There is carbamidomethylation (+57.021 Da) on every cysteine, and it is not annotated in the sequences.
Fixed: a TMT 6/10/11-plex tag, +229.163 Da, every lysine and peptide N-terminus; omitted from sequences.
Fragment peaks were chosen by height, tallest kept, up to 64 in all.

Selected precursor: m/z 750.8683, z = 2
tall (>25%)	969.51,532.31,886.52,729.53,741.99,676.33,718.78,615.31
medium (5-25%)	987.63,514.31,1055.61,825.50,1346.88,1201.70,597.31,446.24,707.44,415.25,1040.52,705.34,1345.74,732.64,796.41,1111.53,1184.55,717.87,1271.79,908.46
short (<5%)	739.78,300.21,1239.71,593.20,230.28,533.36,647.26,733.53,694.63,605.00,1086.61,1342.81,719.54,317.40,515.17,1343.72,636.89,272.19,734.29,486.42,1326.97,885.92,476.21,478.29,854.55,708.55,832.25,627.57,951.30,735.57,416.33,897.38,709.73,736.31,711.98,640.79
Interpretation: SEFNFDAAQSR
Estimated confidence: high, 99%
Modifications: only the fixed ones | Theoretical neutral mass: 1499.7208 Da | Share of listed intensity explained: 42% | Protein match: Eukaryotic translation initiation factor 3 subunit E (PAPYR_4895, A0ABQ8UM88) | Protein's organism: Paratrimastix pyriformis | Measured neutral mass: 1499.722 Da | Residues whose order the peaks leave open: S10-R11
Labelled peaks: 532.31: y5+, 647.26: y6+, 908.46: y8+, 1055.61: y9+, 1184.55: y10+, 446.24: b2+, 707.44: b4+, 854.55: b5+, 969.51: b6+, 1040.52: b7+, 1111.53: b8+, 1239.71: b9+, 514.31: y5-H2O+, 741.99: precursor-H2O++, 515.17: y5-H2O+ isotope, 533.36: y5+ isotope, 708.55: b4+ isotope

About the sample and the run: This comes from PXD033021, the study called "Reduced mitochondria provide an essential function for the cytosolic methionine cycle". organism=Paratrimastix pyriformis. Experimental condition: material: cells; tmt channels: differential centrifugation subcellular fractions (LOPIT). Digest: trypsin. MS instrument: Orbitrap Fusion | fragmentation: CID. Fragments were measured at unit resolution, so match them within 0.5 m/z.